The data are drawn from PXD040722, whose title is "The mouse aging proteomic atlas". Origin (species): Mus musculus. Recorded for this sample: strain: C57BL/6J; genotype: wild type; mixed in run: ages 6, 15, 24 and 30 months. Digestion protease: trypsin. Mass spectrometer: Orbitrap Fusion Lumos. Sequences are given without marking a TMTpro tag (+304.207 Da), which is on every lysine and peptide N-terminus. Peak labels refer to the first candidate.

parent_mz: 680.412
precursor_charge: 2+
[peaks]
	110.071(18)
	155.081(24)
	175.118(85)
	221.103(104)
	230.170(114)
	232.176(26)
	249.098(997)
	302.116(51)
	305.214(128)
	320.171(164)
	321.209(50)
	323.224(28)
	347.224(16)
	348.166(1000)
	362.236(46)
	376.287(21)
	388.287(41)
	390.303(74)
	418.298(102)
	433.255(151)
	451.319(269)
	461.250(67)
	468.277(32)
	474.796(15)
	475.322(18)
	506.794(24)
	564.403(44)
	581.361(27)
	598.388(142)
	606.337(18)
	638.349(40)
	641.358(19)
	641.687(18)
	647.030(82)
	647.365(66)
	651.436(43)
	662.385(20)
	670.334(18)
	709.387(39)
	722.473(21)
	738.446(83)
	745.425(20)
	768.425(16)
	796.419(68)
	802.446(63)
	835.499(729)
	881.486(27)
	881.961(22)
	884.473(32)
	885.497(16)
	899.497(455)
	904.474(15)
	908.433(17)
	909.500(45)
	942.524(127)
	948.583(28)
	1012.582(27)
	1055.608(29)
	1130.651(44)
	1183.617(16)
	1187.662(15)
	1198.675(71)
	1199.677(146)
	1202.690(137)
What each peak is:
305.21: tag ion
390.30: a1
418.30: b1
451.32: y1
475.32: b2
564.40: y2
638.35: b3
651.44: y3
709.39: b4
722.47: y4
768.43: a5
796.42: b5
885.50: y5
909.50: b6
942.52: y6
Match: IGM(diox)ASLK [possible]
Measured neutral mass: 1358.809 Da